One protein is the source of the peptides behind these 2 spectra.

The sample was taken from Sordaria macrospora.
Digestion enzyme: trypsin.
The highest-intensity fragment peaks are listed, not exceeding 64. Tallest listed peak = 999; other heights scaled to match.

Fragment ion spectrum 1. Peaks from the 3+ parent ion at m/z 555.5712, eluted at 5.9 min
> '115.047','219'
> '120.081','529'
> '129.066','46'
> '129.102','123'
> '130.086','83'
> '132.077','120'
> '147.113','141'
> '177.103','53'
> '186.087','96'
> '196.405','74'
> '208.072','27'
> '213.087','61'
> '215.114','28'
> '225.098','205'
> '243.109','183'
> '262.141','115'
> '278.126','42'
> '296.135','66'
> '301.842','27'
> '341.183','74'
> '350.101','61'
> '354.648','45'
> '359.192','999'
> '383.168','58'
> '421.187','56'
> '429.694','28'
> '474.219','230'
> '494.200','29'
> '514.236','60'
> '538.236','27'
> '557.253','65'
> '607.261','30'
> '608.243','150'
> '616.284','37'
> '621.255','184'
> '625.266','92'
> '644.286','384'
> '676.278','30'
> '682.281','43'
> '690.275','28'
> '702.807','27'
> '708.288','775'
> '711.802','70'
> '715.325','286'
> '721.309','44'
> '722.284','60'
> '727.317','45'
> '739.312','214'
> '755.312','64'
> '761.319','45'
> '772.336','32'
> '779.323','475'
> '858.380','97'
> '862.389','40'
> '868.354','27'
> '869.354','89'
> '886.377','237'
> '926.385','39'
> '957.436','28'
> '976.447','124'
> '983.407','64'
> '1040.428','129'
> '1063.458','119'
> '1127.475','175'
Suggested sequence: GGQASHSGGFASM(+15.99)DPDK
Chance of being right: 0.99
Close rivals: none
Peak labels:
ion	m/z
imm F	120.081
y1-H2O	129.102
y1-NH3	130.086
y1	147.113
internal GQ	186.087
internal DP	213.087
a3	215.114
b3-H2O	225.098
b3	243.109
y2	262.141
b4-H2O	296.135
y3-H2O	341.183
internal SM(+15.99)D	350.101
y6^2	354.648
y3	359.192
b5-H2O	383.168
y4	474.219
b6	538.236
y5-CH4SO	557.253
b7-H2O	607.261
b7-NH3	608.243
y5	621.255
b7	625.266
y6-CH4SO	644.286
y13^2	676.278
b8	682.281
y6-H2O	690.275
y14-H2O^2	702.807
y6	708.288
y14^2	711.802
y7-CH4SO	715.325
b9-H2O	721.309
b9-NH3	722.284
b9	739.312
y7-H2O	761.319
y7	779.323
a10	858.380
y8-CH4SO	862.389
b10-H2O	868.354
b10-NH3	869.354
b10	886.377
y8	926.385
y9	983.407
y10	1040.428
y11	1127.475

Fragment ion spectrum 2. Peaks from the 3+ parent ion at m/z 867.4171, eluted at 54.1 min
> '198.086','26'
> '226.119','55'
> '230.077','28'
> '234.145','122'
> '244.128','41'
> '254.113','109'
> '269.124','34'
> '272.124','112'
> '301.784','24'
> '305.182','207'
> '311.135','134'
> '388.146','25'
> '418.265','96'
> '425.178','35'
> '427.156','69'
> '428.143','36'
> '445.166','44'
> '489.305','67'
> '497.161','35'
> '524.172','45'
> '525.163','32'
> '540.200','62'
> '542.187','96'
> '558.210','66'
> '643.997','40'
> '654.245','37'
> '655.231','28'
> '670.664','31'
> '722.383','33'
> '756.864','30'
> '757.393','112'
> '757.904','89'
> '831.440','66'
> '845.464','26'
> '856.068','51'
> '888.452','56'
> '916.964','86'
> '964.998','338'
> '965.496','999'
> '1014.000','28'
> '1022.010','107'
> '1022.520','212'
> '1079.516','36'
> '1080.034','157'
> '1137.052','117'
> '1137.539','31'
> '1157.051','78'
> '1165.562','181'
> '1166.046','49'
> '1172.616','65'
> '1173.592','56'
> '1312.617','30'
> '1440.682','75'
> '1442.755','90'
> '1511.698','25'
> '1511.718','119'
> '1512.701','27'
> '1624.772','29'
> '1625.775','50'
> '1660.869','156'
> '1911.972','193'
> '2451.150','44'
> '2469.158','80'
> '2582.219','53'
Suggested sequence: (+42.01)-AGTGNDNPGNFANRPTEEVQAIASK
Chance of being right: 0.99
Close rivals: none
Peak labels:
ion	m/z
internal ND	230.077
y2	234.145
a3	244.128
b3-H2O	254.113
internal NPG	269.124
b3	272.124
y3	305.182
b4-H2O	311.135
internal TGND	388.146
y4	418.265
b5-H2O	425.178
y5	489.305
b6-H2O	540.200
b6	558.210
b7-H2O	654.245
b7-NH3	655.231
y14^2	757.393
y8	845.464
y18^2	964.998
y19^2	1022.010
y19^2 iso1	1022.520
y20^2	1079.516
y11	1172.616
y13	1442.755
y15	1660.869
y18-NH3	1911.972
y24-H2O	2469.158

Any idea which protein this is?
Conidiation-specific protein 10 (SMACR_03018, A0A8S8ZJL9).

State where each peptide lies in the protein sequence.
AGTGNDNPGNFANRPTEEVQAIASK (2-26), GGQASHSGGFASMDPDK (59-75).

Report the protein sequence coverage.
They cover 36% of the protein, 42 of its 117 residues.